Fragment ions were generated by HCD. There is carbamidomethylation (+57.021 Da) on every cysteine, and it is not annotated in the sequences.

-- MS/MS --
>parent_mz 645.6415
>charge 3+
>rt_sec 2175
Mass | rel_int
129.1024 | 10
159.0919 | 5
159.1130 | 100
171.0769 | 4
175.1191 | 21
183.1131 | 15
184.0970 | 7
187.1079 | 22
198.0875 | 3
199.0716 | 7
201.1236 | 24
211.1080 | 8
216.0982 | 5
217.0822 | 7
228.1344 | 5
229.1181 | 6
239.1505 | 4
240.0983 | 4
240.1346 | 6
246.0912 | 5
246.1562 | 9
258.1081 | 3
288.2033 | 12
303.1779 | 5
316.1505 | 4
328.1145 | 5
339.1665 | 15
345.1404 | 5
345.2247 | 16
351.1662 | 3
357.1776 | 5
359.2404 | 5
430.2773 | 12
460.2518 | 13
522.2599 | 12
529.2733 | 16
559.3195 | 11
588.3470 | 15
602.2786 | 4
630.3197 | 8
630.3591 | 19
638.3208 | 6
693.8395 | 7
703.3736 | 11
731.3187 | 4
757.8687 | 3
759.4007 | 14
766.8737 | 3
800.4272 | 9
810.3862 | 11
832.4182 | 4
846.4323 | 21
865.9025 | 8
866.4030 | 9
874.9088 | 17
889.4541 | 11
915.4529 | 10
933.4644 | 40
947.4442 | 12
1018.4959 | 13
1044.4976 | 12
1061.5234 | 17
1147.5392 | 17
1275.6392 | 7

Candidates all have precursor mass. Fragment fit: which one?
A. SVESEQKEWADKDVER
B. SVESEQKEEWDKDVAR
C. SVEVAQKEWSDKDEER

Option B, SVESEQKEEWDKDVAR. Matched ions (b and y): 11 for A, 16 for B and 6 for C.

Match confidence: 99%
Assigned peaks: 159.11 a2 | 201.12 int VE-CO | 187.11 b2 | 175.12 y1 | 874.91 y14++ | 1147.54 y9 | 345.22 y3 | 588.35 y5 | 1018.50 y8 | 460.25 y4 | 889.45 y7 | 810.39 y13++ | 703.37 y6 | 866.40 y14-NH3++ | 246.16 y2 | 211.11 int VE-H2O | 865.90 y14-H2O++ | 1275.64 y10 | 199.07 int ES-H2O | 217.08 int ES | 693.84 y11-NH3++ | 229.12 int VE | 638.32 y10++ | 159.09 immonium W | 345.14 int SEQ | 316.15 b3 | 240.10 int EQ-H2O | 766.87 y12++ | 757.87 y12-H2O++ | 258.11 int EQ